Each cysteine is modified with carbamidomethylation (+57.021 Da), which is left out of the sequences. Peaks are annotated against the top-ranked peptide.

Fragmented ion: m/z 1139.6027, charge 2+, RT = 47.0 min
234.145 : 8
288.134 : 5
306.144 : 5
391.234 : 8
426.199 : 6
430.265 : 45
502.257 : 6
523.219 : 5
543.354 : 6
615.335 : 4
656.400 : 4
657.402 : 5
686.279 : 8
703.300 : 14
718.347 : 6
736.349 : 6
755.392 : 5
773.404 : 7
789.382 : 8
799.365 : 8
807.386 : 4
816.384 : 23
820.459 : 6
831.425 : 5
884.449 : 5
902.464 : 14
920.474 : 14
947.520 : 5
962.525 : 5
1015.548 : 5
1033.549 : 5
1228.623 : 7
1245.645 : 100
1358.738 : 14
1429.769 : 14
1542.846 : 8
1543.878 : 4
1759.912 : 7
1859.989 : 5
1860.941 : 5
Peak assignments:
- y12, 1245.645
- y4, 430.265
- y14, 1429.769
- b9, 920.474
- y13, 1358.738
- b9-H2O, 902.464
- y15, 1542.846
- y2, 234.145
- y12-NH3, 1228.623
- int. PADAA, 426.199
- b7-H2O, 718.347
- b7, 736.349
- y5, 543.354
- y7, 820.459
- b5-H2O, 502.257
- b8-H2O, 831.425
- b3-H2O, 288.134
- b10, 1033.549
- y9, 962.525
- b3, 306.144
- y18, 1859.989
- y20^2, 1015.548
Assignment: FTGITSELAIPADAANYIPVSK
Reliability: confident, 99%
Chemical formula: C104H164N24O33
Calculated monoisotopic mass: 2277.1893 Da
Bonds covered: 12 of 21
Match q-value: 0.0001
Precursor neutral mass: 2277.191 Da
Order not fixed by the main ion series: F1-T2, T5-E7, P11-D13, N16-Y17, P19-V20, S21-K22

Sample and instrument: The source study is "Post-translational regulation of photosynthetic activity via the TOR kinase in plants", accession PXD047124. The sample material stems from Nicotiana benthamiana. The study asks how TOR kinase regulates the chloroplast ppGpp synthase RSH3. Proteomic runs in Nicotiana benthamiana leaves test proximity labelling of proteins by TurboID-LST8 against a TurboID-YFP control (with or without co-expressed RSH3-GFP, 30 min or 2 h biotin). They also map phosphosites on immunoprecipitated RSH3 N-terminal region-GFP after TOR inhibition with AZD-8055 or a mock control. Experimental condition: material: leaf; treatment: biotin labelling; time: 2 h; extract: streptavidin enrichment of biotinylated proteins. Protease for the digest: trypsin. Spectra were acquired by HCD fragmentation; the instrument was Q Exactive.